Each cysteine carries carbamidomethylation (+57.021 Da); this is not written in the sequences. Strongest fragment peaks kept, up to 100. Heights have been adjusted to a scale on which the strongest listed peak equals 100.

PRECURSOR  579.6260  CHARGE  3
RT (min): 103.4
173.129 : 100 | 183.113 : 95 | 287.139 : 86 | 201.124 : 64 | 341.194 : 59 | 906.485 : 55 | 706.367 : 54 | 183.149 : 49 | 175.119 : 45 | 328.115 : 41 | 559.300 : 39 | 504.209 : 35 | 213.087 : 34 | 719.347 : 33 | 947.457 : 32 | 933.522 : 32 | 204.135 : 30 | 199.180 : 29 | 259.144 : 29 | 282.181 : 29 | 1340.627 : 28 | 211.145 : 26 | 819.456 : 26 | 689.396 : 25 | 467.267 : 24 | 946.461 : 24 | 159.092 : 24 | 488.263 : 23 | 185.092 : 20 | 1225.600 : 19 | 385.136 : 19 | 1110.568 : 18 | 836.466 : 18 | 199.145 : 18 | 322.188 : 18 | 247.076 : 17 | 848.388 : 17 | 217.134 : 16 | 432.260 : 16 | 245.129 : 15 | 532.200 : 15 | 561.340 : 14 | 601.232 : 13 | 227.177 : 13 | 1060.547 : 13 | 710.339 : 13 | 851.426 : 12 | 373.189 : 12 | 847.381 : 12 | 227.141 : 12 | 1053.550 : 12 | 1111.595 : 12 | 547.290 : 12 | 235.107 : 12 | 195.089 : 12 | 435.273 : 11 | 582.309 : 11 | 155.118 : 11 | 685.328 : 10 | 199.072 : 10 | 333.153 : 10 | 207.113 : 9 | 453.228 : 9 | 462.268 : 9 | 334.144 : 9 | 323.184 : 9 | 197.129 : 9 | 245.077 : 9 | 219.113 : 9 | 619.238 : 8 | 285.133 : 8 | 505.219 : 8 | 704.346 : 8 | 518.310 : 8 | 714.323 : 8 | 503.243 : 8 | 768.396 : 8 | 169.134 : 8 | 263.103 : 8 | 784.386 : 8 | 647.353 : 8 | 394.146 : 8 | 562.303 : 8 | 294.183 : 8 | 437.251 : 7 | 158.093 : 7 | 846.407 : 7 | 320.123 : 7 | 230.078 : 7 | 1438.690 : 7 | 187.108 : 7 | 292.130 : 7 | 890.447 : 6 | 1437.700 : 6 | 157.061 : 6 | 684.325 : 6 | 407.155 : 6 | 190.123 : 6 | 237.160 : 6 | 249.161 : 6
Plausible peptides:
1. VTVPDDGFSLFAFHGK [0.99]
Modifications: none
Mass error: -0.5 ppm
Cleavages seen: 13 of 15
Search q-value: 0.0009
Protein's organism: Bombyx mori
Identified fragments:
173.129 a2
183.113 b2-18
187.108 y2-17
201.124 b2
204.135 y2
282.181 b3-18
292.130 internal GFS
320.123 internal DGF
323.184 y3-18
328.115 internal PDD
341.194 y3
385.136 internal PDDG
407.155 internal DGFS
488.263 y4
503.243 internal FAFH
559.300 y5
619.238 internal PDDGFS
684.325 b7
706.367 y6
710.339 y13-18(2+)
719.347 y13(2+)
819.456 y7
906.485 y8
1053.550 y9
1110.568 y10
1225.600 y11
1340.627 y12
1437.700 y13

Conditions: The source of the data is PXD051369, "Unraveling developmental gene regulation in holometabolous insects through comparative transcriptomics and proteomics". Material from Bombyx mori was analysed. Experimental condition: material: whole animal; time: egg, freshly laid (white); stage: egg. Digest: trypsin. Which instrument and fragmentation? Orbitrap Exploris 480 and HCD.